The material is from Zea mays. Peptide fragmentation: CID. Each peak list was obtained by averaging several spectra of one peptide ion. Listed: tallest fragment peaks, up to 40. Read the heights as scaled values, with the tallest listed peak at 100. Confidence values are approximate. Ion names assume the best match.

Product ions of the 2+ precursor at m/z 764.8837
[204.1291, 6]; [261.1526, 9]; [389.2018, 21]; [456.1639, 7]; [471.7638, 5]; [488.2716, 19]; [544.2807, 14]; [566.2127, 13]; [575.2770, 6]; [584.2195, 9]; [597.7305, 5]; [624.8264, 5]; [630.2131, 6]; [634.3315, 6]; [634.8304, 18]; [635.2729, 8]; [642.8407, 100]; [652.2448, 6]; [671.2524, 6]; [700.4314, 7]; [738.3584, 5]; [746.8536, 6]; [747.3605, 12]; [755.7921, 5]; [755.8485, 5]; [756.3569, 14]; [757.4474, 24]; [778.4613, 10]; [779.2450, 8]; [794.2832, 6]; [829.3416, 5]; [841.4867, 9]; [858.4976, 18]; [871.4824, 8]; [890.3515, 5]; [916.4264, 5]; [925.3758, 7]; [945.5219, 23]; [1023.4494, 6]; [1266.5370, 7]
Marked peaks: 204.1291 (y2 +GK) | 261.1526 (y3 +G) | 389.2018 (y4 +Q) | 488.2716 (y5 +V) | 700.4314 (y7 +IV) | 757.4474 (y8 +G) | 858.4976 (y9 +T) | 945.5219 (y10 +S) | 642.8407 (y13++ +PNQ) | 456.1639 (b4) | 584.2195 (b5 +Q) | 671.2524 (b6 +S) | 829.3416 (b8 +TG) | 841.4867 (y9-NH3) | 634.3315 (y13-NH3++) | 566.2127 (b5-H2O) | 925.3758 (b9-NH3) | 1023.4494 (b10-H2O) | 755.8485 (precursor-H2O++) | 756.3569 (precursor-NH3++)
Sequence: EDPNQSTGIVVQGGK
Chance of being right: 0.99
Mods: none | Theoretical neutral mass: 1527.7529 Da | Matched intensity: 67% | Order not shown by the fragments: E1-D2, P3-N4, I9-V10, G14-K15